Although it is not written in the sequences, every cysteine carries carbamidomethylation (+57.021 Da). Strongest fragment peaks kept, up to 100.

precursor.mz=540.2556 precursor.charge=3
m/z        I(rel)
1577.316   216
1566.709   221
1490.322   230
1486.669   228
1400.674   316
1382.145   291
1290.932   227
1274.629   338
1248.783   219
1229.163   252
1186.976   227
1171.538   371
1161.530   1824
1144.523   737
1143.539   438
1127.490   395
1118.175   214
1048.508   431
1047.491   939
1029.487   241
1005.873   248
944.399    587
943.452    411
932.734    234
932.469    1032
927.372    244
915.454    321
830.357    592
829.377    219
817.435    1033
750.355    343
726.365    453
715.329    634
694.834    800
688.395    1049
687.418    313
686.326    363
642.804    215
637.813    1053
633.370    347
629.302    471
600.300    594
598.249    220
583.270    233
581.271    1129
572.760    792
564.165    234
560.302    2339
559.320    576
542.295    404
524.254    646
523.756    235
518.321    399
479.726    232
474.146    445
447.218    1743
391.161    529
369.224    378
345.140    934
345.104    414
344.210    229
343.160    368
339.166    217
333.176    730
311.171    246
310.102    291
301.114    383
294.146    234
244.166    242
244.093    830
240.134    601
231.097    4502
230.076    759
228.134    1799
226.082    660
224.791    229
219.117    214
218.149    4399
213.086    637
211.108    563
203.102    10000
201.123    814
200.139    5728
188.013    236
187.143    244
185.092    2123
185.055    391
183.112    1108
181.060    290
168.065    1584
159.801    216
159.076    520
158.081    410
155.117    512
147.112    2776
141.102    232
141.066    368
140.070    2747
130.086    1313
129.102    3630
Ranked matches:
1. TENLNDDEKLNN(deam)AK - 99%
Modifications: deamidation on N12 | Formula: C65H107N19O29 | Calculated monoisotopic mass: 1617.7482 Da | Precursor error: -2.0 ppm | Share of listed intensity explained: 67% | Species: Homo sapiens | Residues whose order the peaks leave open: T1-E2
Ions assigned:
ion	m/z
y(1)-H2O	129.102
y(1)-NH3	130.086
y(1)	147.112
y(2)-H2O	200.139
y(2)-NH3	201.123
a(2)	203.102
b(2)-H2O	213.086
y(2)	218.149
internal-EN-H2O	226.082
internal-NL	228.134
internal-ND	230.076
b(2)	231.097
internal-EN	244.093
internal-NN(deam)A	301.114
y(3)	333.176
internal-LND	343.160
internal-NDD	345.104
b(3)	345.140
y(4)	447.218
internal-NDDE	474.146
y(9)^2	524.254
y(5)	560.302
y(10)-NH3^2	572.760
y(10)^2	581.271
y(11)-NH3^2	629.302
y(11)^2	637.813
y(12)-NH3^2	686.326
y(6)	688.395
y(12)^2	694.834
y(13)-H2O^2	750.355
y(7)	817.435
y(8)	932.469
y(9)-H2O	1029.487
y(9)	1047.491
y(10)	1161.530
y(11)	1274.629

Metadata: The material is from Homo sapiens. The sample: clinical group: histologically normal; time: adult; material: CD8+ T cells; extract: SDS-PAGE gel protein fractionation; method: gel fractionation, LTQ Orbitrap Elite; fraction: 12. Enzyme used for proteolysis: trypsin. The peptide ions were fragmented by HCD.